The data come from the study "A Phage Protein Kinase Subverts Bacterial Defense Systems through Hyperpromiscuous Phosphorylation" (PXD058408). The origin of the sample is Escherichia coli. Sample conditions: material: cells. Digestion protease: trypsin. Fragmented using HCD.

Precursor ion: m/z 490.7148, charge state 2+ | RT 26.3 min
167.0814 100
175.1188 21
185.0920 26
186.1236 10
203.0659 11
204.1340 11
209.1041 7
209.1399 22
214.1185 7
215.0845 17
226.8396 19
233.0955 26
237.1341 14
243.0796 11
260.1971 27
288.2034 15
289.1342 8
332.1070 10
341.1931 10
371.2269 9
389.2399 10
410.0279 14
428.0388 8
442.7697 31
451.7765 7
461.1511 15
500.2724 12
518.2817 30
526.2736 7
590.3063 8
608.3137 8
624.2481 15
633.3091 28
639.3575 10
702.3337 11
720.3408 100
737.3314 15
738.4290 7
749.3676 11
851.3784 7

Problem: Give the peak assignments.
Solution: 260.20 y(2), 389.24 y(3), 518.28 y(4), 633.31 y(5), 720.34 y(6), 851.38 y(7), 371.23 y(3)-H2O, 500.27 y(4)-H2O, 702.33 y(6)-H2O, 243.08 b(2)-H2O, 233.10 a(2), 332.11 int. SDE, 461.15 int. SDEE

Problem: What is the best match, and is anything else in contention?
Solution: EMSDEELK
ID confidence: secure

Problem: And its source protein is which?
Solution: Uncharacterized protein YjaG (yjaG, P32680), residues 138 to 145.